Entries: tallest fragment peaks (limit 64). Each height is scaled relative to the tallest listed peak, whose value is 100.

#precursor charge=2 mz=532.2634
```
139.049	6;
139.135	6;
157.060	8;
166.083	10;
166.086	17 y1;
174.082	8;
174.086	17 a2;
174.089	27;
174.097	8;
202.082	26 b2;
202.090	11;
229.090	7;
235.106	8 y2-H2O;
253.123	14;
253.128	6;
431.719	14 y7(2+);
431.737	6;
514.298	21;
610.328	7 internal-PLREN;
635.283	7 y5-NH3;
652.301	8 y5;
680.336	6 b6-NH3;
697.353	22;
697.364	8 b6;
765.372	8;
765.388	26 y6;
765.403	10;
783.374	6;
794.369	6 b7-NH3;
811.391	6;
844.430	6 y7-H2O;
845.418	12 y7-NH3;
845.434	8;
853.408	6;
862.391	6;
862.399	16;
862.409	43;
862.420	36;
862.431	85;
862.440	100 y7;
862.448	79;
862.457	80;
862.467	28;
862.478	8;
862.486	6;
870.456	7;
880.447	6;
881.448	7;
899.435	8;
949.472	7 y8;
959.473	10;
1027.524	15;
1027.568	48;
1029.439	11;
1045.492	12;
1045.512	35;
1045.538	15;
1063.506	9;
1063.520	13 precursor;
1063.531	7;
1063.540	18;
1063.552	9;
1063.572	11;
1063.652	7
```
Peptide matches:
  NSPLRENSF (almost certain, 99%)
Molecular formula: C45H70N14O16 | Theoretical neutral mass: 1062.5094 Da | Error: +2.7 ppm | Matched intensity: 26% | Cleavages seen: 6 of 8 | Organism: Homo sapiens | Observed mass: 1062.512 Da

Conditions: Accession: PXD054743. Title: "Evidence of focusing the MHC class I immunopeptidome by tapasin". The sample was taken from Homo sapiens. Conditions of this sample: strain: LCL 721.220; material: B-lymphoblast cell line; genotype: HLA-B*44:05 with tapasin; extract: MHC class I immunoaffinity purified peptides, acid eluted; fraction: 2. Sample preparation did not include digestion with a protease. Note that the instrument was TripleTOF 5600.